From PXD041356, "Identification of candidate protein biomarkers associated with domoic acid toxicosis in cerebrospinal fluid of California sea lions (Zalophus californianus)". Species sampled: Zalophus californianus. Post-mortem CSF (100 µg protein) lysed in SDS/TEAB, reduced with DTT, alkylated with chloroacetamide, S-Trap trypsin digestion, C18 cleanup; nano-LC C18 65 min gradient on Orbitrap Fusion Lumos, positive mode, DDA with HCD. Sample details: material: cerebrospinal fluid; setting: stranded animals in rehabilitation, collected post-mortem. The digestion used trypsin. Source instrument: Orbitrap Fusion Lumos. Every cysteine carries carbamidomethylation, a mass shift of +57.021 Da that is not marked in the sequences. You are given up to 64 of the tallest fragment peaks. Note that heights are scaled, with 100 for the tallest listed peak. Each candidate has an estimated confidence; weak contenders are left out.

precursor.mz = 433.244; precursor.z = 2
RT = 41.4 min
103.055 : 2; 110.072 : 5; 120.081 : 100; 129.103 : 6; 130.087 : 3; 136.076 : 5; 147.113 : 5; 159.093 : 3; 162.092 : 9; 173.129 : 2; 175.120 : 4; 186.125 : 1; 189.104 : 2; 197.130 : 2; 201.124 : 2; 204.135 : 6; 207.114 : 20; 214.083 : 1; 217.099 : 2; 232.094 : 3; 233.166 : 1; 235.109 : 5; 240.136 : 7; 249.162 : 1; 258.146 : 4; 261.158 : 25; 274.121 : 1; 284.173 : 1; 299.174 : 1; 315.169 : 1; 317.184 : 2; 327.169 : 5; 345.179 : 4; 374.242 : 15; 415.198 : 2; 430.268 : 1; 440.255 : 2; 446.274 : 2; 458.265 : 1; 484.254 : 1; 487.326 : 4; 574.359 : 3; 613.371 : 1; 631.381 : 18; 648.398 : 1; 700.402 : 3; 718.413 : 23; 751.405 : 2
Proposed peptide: FSEKVQK
How sure: highly likely
Mods: none
Monoisotopic mass: 864.4705 Da
Matched intensity: 67%
Bonds covered: 4 of 6
From protein: TRPM8 channel-associated factor 2 (TCAF2, A0A6J2BIN9)
Species: Zalophus californianus
Observed mass: 864.473 Da
Residues the ladder does not order: E3-K4, V5-Q6
Peaks accounted for: 120.081 immonium F; 718.413 y6; 207.114 a2; 631.381 y5; 374.242 y3; 129.103 y1-H2O; 327.169 internal SEK-H2O; 147.113 y1; 235.109 b2; 258.146 y2-NH3; 345.179 internal SEK; 700.402 y6-H2O; 130.087 y1-NH3; 217.099 b2-H2O; 613.371 y5-H2O